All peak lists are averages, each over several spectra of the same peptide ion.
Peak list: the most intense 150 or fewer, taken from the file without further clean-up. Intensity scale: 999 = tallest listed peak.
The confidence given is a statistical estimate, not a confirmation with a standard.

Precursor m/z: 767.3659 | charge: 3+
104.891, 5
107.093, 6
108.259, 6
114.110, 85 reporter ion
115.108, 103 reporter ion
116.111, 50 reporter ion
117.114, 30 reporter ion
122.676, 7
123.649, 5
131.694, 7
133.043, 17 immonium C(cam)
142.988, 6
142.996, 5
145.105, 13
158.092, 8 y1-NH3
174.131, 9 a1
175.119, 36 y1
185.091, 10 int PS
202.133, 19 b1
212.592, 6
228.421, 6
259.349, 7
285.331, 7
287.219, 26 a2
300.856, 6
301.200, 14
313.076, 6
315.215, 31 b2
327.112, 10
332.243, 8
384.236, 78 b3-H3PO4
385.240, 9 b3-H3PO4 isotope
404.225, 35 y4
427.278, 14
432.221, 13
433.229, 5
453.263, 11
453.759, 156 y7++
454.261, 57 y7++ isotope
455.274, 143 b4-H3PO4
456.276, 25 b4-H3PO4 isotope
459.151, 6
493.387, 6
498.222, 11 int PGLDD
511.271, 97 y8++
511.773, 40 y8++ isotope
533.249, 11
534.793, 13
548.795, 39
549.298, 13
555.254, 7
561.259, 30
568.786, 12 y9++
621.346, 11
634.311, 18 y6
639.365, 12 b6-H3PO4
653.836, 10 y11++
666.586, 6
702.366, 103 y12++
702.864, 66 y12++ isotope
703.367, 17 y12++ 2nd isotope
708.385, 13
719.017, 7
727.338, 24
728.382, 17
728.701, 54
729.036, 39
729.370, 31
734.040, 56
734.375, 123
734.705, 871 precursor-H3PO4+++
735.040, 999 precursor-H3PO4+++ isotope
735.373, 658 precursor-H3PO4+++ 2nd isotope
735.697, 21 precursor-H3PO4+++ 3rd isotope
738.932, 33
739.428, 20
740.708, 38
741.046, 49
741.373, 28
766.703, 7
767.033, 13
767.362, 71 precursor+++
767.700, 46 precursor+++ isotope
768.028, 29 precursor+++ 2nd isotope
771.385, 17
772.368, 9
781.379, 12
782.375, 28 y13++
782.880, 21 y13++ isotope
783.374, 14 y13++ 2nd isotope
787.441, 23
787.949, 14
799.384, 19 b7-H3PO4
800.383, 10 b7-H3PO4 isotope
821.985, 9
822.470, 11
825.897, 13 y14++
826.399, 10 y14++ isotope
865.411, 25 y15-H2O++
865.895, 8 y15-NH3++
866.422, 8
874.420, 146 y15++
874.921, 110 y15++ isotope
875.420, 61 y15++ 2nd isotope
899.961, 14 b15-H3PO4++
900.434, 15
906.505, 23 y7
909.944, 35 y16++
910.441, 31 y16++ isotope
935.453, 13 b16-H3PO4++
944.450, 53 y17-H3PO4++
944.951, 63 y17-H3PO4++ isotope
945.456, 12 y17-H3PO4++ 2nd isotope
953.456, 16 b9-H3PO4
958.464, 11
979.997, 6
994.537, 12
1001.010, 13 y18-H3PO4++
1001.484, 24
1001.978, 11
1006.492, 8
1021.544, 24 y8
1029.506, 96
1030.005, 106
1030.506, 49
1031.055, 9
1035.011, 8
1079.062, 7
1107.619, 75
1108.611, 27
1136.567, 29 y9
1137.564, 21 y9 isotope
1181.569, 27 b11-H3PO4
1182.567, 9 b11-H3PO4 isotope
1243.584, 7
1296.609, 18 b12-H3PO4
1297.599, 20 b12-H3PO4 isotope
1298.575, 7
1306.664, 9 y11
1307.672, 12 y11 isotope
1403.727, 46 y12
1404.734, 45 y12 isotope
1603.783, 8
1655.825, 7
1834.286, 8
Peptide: (itraq4)-GLS(ph)APSC(cam)PGLDDK(itraq4)TEASAR
Estimated probability: 0.99
Modifications: an iTRAQ 4-plex tag on the N-terminus, phosphorylation on S3, carbamidomethylation on C7 and an iTRAQ 4-plex tag on K13
Chemical formula: C86[13C]6H155N26[15N]2O36PS
Theoretical neutral mass: 2299.0759 Da
Cleavages seen: 14 of 18
Source protein: Perilipin-1 (Plin1, Q8CGN5)
Species: Mus musculus
Residues the ladder does not order: G9-L10, T14-E15, A16-A18

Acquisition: Sample from Mus musculus. Fragmentation technique: HCD.